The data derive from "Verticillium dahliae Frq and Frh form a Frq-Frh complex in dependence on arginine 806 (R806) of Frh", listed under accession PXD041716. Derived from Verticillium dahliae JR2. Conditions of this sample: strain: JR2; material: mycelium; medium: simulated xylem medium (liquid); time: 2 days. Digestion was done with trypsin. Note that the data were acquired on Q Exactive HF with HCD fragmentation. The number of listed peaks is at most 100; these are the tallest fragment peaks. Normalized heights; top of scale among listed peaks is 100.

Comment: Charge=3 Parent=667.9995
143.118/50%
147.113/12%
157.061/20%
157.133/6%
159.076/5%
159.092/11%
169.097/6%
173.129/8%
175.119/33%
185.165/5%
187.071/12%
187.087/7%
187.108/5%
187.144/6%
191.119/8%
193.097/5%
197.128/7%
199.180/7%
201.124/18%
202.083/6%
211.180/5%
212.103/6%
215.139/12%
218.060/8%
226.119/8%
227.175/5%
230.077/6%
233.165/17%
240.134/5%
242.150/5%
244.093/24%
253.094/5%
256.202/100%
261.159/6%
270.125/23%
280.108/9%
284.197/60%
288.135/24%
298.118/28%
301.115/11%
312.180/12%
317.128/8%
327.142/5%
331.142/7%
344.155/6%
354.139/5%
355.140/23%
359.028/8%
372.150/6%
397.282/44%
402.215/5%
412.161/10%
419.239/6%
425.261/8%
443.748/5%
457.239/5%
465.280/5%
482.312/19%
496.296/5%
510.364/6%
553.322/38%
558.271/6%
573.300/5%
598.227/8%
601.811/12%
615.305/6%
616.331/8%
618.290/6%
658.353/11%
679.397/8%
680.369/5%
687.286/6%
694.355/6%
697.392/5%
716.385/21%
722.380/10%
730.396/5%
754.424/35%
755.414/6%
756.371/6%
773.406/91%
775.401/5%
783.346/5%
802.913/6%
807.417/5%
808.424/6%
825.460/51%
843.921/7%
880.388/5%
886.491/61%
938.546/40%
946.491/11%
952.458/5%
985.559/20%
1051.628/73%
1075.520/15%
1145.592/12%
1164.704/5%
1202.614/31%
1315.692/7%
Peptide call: EWGGEGALGC[Carbamidomethyl]VLGYGALHR
Estimated probability: 90%
Elemental formula: C88H132N26O26S
Calculated mass: 2000.9527 Da
Share of listed intensity explained: 37%
Cleavages seen: 14 of 18
Organism: Verticillium dahliae
Neutral mass: 2000.977 Da
Order not shown by the fragments: E1-W2, G3-E5, G6-A7
Ion assignments: 159.092 is imm. W; 175.119 is y1; 242.150 is internal GAL; 244.093 is internal GGE; 288.135 is a2; 298.118 is b2-H2O; 301.115 is internal GGEG; 312.180 is y2; 317.128 is internal GC[Carbamidomethyl]V; 331.142 is internal LGC[Carbamidomethyl]; 355.140 is b3-H2O; 412.161 is b4-H2O; 425.261 is y3; 443.748 is y8++; 496.296 is y4; 553.322 is y5; 573.300 is y10++; 598.227 is b6-H2O; 601.811 is y11++; 658.353 is y12++; 716.385 is y6; 722.380 is y14++; 756.371 is y7-NH3; 773.406 is y7; 843.921 is y17++; 886.491 is y8; 985.559 is y9; 1145.592 is y10; 1202.614 is y11; 1315.692 is y12